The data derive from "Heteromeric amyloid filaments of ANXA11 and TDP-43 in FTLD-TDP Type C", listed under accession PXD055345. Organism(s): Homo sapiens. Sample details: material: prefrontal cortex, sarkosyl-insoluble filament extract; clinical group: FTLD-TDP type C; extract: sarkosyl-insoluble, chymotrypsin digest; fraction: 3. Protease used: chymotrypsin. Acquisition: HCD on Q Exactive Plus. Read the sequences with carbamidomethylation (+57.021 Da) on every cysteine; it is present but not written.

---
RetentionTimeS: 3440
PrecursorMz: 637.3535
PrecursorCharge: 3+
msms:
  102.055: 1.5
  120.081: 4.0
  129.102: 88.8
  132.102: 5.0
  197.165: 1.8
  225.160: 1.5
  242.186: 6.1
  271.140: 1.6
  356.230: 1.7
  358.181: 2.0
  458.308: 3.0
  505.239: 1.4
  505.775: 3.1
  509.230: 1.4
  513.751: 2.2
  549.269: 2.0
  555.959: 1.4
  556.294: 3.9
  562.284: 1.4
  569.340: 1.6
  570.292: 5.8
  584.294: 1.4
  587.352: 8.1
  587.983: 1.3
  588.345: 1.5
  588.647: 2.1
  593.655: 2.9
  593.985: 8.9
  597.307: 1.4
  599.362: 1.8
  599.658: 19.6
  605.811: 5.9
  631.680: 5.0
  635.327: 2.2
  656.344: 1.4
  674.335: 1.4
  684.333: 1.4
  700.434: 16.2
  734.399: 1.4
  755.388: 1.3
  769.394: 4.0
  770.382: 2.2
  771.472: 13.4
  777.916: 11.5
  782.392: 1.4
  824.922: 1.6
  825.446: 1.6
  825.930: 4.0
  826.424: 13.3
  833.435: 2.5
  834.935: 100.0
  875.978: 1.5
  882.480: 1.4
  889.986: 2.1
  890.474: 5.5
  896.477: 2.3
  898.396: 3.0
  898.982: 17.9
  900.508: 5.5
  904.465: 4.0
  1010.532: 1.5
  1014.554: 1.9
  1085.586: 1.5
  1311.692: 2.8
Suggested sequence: IKNSRPEANEALERGLL
Estimated confidence: high
Mods: none
Molecular formula: C81H140N26O27
Monoisotopic mass: 1909.0381 Da
Explained intensity: 65%
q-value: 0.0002
Species: Homo sapiens
Neutral mass: 1909.039 Da
Residues the ladder does not order: P6-E7, R14-G15
Fragment ions: 102.055 (immonium E), 132.102 (y1), 225.160 (b2-NH3), 242.186 (b2), 356.230 (b3), 358.181 (int NSR), 458.308 (y4), 505.775 (b9^2), 569.340 (y5-H2O), 570.292 (b10^2), 587.352 (y5), 597.307 (b11-NH3^2), 599.362 (b5), 599.658 (y16^3), 605.811 (b11^2), 631.680 (p-NH3^3), 656.344 (y12^2), 700.434 (y6), 734.399 (y13^2), 769.394 (y14-NH3^2), 771.472 (y7), 777.916 (y14^2), 824.922 (b15-NH3^2), 825.446 (b7), 825.930 (y15-H2O^2), 826.424 (y15-NH3^2), 833.435 (b15^2), 834.935 (y15^2), 889.986 (b16^2), 890.474 (y16-NH3^2), 898.982 (y16^2), 900.508 (y8), 1010.532 (b9), 1014.554 (y9), 1085.586 (y10), 1311.692 (y12)